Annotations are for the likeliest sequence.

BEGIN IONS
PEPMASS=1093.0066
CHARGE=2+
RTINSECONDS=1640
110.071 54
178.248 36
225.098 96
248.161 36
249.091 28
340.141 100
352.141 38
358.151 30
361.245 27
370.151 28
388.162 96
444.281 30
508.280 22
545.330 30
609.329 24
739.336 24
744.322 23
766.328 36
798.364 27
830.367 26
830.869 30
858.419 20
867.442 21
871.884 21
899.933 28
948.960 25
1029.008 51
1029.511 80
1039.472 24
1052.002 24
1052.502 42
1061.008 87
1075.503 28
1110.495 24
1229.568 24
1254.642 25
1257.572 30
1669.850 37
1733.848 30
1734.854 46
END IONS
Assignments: y2 +TK 248.161; y3 +L 361.245; y4 +M[Oxidation] 508.280; y5 +T 609.329; b2 +HS 225.098; b3 +Y 388.162; b7 766.328; b11 1110.495; b12 +F 1257.572; y4-CH4SO 444.281; y5-CH4SO 545.330; y12-CH4SO 1254.642; y17-CH4SO 1733.848; b3-H2O 370.151; b14-H2O++ 744.322; b16-H2O++ 830.367; a12 1229.568; prec-CH4SO++ 1061.008; immonium H 110.071; b16-H2O++ iso1 830.869; y17-CH4SO iso1 1734.854
Candidate peptides: {"HSYPSGHTATAFM[Oxidation]TATM[Oxidation]LTK": "99%"}
Theoretical neutral mass: 2183.9980 Da
Mass error: +0.3 ppm
Intensity explained: 55%
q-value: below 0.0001

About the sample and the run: The origin of the sample is Prevotella intermedia ATCC 25611 = DSM 20706. Sample conditions: strain: ATCC 25611. The digest was prepared with trypsin. The instrument was Orbitrap Fusion Lumos.